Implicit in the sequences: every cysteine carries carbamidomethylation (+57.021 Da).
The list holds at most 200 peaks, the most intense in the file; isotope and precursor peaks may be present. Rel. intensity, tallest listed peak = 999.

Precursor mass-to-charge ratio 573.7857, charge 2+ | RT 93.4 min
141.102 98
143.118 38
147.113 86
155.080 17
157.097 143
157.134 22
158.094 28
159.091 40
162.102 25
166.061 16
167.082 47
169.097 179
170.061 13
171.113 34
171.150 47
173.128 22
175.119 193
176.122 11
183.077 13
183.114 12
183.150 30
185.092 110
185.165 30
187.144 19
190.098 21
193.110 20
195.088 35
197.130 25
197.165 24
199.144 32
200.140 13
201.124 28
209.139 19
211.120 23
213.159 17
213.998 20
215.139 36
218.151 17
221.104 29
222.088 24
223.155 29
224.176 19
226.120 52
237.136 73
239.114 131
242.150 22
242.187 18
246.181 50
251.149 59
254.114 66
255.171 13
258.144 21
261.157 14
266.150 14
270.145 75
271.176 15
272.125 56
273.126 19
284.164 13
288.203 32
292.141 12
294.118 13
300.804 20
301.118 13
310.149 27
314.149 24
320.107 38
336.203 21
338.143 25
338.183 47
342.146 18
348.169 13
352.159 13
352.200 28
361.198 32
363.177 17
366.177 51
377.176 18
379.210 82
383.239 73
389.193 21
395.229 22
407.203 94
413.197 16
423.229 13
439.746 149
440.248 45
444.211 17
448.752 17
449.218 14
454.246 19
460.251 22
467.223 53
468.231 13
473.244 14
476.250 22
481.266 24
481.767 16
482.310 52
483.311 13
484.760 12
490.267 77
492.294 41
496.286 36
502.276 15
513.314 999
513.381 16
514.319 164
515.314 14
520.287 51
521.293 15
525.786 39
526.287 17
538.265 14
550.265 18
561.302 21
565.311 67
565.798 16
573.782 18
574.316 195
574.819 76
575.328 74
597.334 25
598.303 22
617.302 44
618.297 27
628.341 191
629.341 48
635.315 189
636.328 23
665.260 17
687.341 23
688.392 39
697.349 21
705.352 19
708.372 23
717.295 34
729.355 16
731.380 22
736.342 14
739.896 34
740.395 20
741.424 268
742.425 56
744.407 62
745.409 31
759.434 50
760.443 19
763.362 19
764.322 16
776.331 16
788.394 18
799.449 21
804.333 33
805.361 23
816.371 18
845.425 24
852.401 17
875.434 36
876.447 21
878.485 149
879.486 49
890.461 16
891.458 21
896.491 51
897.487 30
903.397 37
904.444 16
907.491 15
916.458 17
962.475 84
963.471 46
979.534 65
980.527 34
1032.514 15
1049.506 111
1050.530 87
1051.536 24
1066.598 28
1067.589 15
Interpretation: PSSMFDVHVK (confidence 0.99)
PTMs: none
Theoretical neutral mass: 1145.5539 Da
Source protein: Glycogen phosphorylase, liver form (Pygl, P09811)
Protein's organism: Rattus norvegicus
Neutral mass: 1145.557 Da
Specificity: one end was not made by the enzyme
Stretches of unproven order: none
What each peak is: 157.097 [a2+] | 1049.506 [y9+] | 185.092 [b2+] | 147.113 [y1+] | 962.475 [y8+] | 383.239 [y3+] | 254.114 [b3-H2O+] | 744.407 [y6+] | 272.125 [b3+] | 482.310 [y4+] | 246.181 [y2+] | 167.082 [b2-H2O+] | 963.471 [y8+ 13C] | 875.434 [y7+] | 745.409 [y6+ 13C] | 597.334 [y5+] | 273.126 [b3+ 13C] | 573.782 [prec++] | 665.260 [b6+] | 764.322 [b7+] | 483.311 [y4+ 13C]

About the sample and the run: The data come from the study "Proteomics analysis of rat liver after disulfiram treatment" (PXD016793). The sample derives from Rattus norvegicus. Liver homogenized in sodium deoxycholate buffer, reduced/alkylated (TCEP, chloroacetamide), trypsin digested, SDB-RPS StageTip cleanup; nanoLC C18 120 min gradient, Q Exactive HF-X DDA top20 HCD positive mode; MaxQuant LFQ. Sample conditions: strain: Sprague-Dawley; material: liver; treatment: none (standard diet alone); dose: 0 mg/kg body weight; medium: standard diet; time: 12 weeks. Digestion protease: trypsin. The method of fragmentation was HCD.